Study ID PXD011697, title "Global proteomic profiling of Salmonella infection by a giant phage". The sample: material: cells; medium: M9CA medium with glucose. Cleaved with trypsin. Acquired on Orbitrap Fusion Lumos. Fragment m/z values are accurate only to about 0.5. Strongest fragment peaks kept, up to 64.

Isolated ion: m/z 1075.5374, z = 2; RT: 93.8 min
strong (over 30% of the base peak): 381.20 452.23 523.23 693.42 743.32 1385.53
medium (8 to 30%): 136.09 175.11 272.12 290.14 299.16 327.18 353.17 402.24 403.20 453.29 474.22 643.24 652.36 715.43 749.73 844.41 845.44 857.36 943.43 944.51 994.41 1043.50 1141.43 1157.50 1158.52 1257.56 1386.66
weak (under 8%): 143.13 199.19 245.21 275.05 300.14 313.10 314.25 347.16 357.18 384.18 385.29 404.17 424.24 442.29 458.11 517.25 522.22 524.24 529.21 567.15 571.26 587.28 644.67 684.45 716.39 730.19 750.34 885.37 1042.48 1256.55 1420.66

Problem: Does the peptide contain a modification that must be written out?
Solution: Yes. Modification(s): cyclisation to pyroglutamate on the N-terminus.

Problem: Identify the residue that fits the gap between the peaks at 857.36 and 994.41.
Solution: Taking the difference yields 137.05, in agreement with histidine (H), residue mass 137.06.

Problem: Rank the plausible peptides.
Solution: (-17.03)-QVGLAAEIPFFHNPEDQVR
Conf.: very strong, 99%

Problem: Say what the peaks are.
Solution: 175.11 -> y1 +R | 402.24 -> y3 +QV | 517.25 -> y4 +D | 743.32 -> y6 +PE | 857.36 -> y7 +N | 994.41 -> y8 +H | 1141.43 -> y9 +F | 571.26 -> y9++ | 1385.53 -> y11 +PF | 693.42 -> y11++ | 749.73 -> y12++ +I | 885.37 -> y15++ +AAE | 381.20 -> b4 | 452.23 -> b5 +A | 523.23 -> b6 +A | 652.36 -> b7 +E | 384.18 -> y3-H2O | 385.29 -> y3-NH3 | 684.45 -> y11-H2O++ | 844.41 -> b9-H2O | 353.17 -> a4 | 424.24 -> a5 | 403.20 -> y3 isotope | 453.29 -> b5 isotope | 524.24 -> b6 isotope | 1386.66 -> y11 isotope